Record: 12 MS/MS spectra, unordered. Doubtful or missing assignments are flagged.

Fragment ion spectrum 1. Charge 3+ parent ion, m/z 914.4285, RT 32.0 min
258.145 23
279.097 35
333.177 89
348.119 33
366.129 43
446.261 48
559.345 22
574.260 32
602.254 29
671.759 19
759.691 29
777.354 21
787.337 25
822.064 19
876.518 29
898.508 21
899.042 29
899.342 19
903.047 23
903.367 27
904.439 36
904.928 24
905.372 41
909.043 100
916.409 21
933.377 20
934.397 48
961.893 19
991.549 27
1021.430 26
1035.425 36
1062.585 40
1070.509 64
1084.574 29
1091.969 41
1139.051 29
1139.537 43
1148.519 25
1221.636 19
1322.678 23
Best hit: YDSVHGQFPC[Carbamidomethyl]EVTHADGFLLIGEK, carrying a sodium ion in place of a proton (+21.982 Da) at an undetermined site [very likely, 90%]
Neutral mass: 2740.264 Da
Labelled peaks: y2-H2O 258.15; b2 279.10; y3 333.18; b3-H2O 348.12; b3 366.13; y4 446.26; y5 559.35; a5 574.26; b5 602.25; b11++ 671.76; b7 787.34; y8 876.52; y16++ 904.44; b16++ 933.38; b8 934.40; b17++ 961.89; y9 991.55; b18++ 1035.43; y10 1062.59; y19++ 1070.51; b19++ 1091.97; y20++ 1139.05; b20++ 1148.52

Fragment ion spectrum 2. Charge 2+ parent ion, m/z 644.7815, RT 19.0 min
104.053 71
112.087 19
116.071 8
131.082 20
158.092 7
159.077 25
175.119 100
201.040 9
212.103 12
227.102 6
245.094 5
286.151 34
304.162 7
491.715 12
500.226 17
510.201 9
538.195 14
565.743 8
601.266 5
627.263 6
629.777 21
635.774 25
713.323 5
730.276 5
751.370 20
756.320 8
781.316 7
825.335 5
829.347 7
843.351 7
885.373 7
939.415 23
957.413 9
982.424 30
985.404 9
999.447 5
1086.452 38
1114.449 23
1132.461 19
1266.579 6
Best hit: SAMPEGYVQER, carrying a sodium ion in place of a proton (+21.982 Da) at an undetermined site [very likely, 90%]
Neutral mass: 1287.548 Da
Labelled peaks: imm(M) 104.05; imm(R-NH3) 112.09; a2 131.08; y1-NH3 158.09; b2 159.08; y1 175.12; y2-H2O 286.15; y2 304.16; y8-NH3++ 491.72; y8++ 500.23; a5 510.20; b5 538.20; y9++ 565.74; y10++ 601.27; prec-H2O++ 635.77; y6 751.37; y7-NH3 885.37; a9 957.41; y8-NH3 982.42; b9 985.40; y8 999.45; a10 1086.45; b10 1114.45

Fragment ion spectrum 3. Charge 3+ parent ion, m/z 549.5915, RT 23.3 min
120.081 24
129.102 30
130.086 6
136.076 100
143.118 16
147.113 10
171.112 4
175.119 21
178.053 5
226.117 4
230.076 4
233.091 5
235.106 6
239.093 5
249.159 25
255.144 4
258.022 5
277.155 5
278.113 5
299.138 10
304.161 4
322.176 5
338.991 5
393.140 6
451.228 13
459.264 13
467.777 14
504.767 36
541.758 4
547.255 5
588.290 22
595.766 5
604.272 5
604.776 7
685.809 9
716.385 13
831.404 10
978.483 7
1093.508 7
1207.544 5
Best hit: no peptide assigned
Neutral mass: 1645.753 Da

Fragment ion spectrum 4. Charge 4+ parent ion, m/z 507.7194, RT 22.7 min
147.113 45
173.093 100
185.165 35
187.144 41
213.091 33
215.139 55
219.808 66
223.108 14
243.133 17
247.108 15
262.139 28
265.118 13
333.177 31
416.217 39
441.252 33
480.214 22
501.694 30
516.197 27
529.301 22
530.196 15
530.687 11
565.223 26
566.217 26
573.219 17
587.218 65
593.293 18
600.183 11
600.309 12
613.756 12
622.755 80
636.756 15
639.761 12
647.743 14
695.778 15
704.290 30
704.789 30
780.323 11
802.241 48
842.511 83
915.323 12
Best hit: LEYNYNSHNVYIM[Oxidation]ADK with a potassium ion in place of a proton (+37.956 Da) (unlocalised) [very likely, 90%]
Neutral mass: 2026.848 Da
Labelled peaks: y1 147.11; y2 262.14; y3 333.18; y4-CH4SO 416.22; y4 480.21; y5-CH4SO 529.30; b8++ 530.20; b9++ 587.22; y5 593.29; b10++ 636.76

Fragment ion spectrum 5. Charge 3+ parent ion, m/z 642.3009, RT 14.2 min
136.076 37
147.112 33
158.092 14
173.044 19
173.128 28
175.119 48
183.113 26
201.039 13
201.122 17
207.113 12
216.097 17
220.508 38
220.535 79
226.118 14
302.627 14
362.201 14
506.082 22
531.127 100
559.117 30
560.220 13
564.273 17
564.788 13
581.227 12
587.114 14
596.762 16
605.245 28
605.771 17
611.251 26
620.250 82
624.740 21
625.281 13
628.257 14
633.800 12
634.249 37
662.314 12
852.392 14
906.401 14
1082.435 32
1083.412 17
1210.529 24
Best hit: ISSQADIKDDTTC[Propionamide]NSQK [likely, 70%]
Neutral mass: 1923.881 Da
Labelled peaks: y1 147.11; a2 173.13; b2-H2O 183.11; b2 201.12; y3 362.20; y10-H2O++ 596.76; y10++ 605.77; y11++ 662.31; y7 852.39; y16++ 906.40; y9 1082.44; y10 1210.53

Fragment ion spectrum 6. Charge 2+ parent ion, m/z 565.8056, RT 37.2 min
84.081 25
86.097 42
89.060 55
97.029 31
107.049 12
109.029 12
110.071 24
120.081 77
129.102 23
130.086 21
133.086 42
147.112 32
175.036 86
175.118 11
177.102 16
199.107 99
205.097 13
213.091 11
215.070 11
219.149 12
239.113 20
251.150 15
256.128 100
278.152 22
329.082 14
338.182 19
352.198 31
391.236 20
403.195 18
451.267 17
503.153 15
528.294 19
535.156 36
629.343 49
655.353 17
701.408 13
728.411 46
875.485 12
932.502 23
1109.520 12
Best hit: [Formyl]-VAGFVTHLMK [very likely, 90%]
Theoretical neutral mass: 1129.5954 Da
Error: +1.1 ppm
Neutral mass: 1129.597 Da
Labelled peaks: imm(K-NH3) 84.08; imm(L/I) 86.10; imm(H) 110.07; imm(F) 120.08; y1-H2O 129.10; y1-NH3 130.09; y1 147.11; int(GF-CO) 177.10; b2 199.11; int(GF) 205.10; int(TH) 239.11; int(HL) 251.15; b3 256.13; y2 278.15; int(VTH) 338.18; int(THL) 352.20; y3 391.24; b4 403.20; int(VTHL) 451.27; y4 528.29; y5 629.34; y6 728.41; y7 875.49; y8 932.50

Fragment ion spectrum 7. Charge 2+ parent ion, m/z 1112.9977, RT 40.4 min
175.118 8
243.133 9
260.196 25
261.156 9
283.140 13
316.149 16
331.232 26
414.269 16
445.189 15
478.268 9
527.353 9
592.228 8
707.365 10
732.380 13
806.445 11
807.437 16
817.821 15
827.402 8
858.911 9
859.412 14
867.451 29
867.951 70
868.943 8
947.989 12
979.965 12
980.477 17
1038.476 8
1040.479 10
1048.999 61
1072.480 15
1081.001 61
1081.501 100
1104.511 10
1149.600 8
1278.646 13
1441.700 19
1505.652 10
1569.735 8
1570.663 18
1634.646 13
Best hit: SDLEMQYETLQEELM[Oxidation]ALK with a potassium ion in place of a proton (+37.956 Da) (unlocalised) [long shot, 25%]; or SDLEM[Oxidation]QYETLQEELMALK, carrying a potassium ion in place of a proton (+37.956 Da) at an undetermined site [long shot, 15%]
Neutral mass: 2223.981 Da
Labelled peaks under the best match: y2 260.20; b3 316.15; y3 331.23; y4-CH4SO 414.27; b4 445.19; y4 478.27; y5-CH4SO 527.35

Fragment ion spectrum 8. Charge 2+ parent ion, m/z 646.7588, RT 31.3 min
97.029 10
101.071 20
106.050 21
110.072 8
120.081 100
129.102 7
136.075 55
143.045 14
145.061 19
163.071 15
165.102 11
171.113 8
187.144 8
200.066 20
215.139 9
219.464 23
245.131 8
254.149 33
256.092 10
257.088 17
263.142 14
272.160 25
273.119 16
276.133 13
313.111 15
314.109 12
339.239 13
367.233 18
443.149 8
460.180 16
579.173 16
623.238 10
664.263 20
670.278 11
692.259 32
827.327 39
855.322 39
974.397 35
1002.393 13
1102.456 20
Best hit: no reliable match
Neutral mass: 1291.503 Da

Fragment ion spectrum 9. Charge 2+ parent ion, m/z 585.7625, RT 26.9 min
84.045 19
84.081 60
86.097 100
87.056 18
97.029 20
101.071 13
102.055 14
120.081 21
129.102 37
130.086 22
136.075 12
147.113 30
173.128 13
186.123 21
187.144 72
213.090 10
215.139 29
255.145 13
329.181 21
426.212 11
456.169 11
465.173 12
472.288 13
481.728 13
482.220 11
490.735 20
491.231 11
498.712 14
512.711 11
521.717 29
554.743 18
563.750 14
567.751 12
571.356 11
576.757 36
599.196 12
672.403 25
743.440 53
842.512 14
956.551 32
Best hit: GDEELDTLIK and a calcium ion in place of two protons (+37.947 Da), position not fixed by the fragments [toss-up, 40%]
Neutral mass: 1169.510 Da
Labelled peaks: imm(E-H2O) 84.05; imm(K-NH3) 84.08; imm(L/I) 86.10; imm(E) 102.06; y1-H2O 129.10; y1-NH3 130.09; y1 147.11; y7-H2O++ 426.21; y8-H2O++ 490.74; y8-NH3++ 491.23; y5-H2O 571.36; prec-H2O++ 576.76

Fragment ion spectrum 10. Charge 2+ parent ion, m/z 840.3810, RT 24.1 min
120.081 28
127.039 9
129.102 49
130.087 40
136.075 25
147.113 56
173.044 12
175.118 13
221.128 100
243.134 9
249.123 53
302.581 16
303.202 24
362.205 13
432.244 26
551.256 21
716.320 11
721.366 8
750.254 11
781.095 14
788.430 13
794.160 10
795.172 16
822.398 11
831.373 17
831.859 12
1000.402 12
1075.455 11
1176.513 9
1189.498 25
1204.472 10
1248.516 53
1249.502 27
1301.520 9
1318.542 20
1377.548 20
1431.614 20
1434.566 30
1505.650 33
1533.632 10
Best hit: TFLENNQYTDEGVK plus a sodium ion in place of a proton (+21.982 Da), site not determined [very likely, 90%]
Neutral mass: 1678.747 Da
Labelled peaks: imm(F) 120.08; y1-H2O 129.10; y1-NH3 130.09; imm(Y) 136.08; y1 147.11; a2 221.13; int(LE) 243.13; b2 249.12; y3 303.20; b3 362.21; y4 432.24; y12++ 716.32; prec-H2O++ 831.37; prec-NH3++ 831.86; y9 1075.46; y10 1189.50; b10 1248.52; y11-NH3 1301.52; y11 1318.54; b11 1377.55; y12 1431.61; b12 1434.57; a13 1505.65; b13 1533.63

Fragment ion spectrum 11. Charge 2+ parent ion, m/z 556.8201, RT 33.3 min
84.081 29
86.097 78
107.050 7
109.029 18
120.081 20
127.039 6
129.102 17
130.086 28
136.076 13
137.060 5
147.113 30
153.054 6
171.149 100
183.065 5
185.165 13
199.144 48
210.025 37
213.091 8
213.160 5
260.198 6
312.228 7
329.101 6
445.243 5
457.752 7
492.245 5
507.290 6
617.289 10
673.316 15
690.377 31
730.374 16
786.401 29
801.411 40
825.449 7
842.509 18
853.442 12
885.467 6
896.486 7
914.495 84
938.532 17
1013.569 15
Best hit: VVLALGDYLK with a sodium ion in place of a proton (+21.982 Da) (unlocalised) [very likely, 90%]
Neutral mass: 1111.626 Da
Labelled peaks: imm(K-NH3) 84.08; imm(L/I) 86.10; y1-H2O 129.10; y1-NH3 130.09; imm(Y) 136.08; y1 147.11; a2 171.15; int(VL-CO) 185.17; b2 199.14; int(VL) 213.16; y2 260.20; b3 312.23; y8++ 457.75; y9++ 507.29; y5 617.29; b7 690.38; y6 730.37; y7 801.41; a8 825.45; b8 853.44; y8-H2O 896.49; y8 914.50; y9 1013.57

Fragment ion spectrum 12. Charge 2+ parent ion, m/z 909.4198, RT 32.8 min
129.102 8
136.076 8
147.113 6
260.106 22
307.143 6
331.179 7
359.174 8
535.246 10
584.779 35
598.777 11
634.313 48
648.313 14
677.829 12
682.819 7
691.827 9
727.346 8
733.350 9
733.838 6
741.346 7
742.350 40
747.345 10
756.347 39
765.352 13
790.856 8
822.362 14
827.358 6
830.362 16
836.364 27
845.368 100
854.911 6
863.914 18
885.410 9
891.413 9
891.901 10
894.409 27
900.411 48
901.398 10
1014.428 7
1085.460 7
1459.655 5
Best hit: AGMVLNFAPSAVVSEC[Carbamidomethyl]K plus a potassium ion in place of a proton (+37.956 Da), site not determined [toss-up, 40%]
Neutral mass: 1816.825 Da
Labelled peaks: y1-H2O 129.10; y1 147.11; b3 260.11; y2 307.14; a4 331.18; b4 359.17; prec-H2O++ 900.41; y9 1014.43; y10 1085.46; y13 1459.66

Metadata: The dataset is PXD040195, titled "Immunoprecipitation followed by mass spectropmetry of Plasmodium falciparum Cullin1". Sample from Plasmodium falciparum 3D7. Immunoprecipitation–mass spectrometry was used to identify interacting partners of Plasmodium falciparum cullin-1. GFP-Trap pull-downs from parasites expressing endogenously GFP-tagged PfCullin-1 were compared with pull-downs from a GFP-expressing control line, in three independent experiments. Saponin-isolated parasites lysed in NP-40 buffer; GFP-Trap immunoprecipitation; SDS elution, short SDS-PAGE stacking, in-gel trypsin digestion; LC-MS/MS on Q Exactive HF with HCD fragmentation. The digesting enzyme was trypsin. Instrument and fragmentation method: Q Exactive HF, HCD.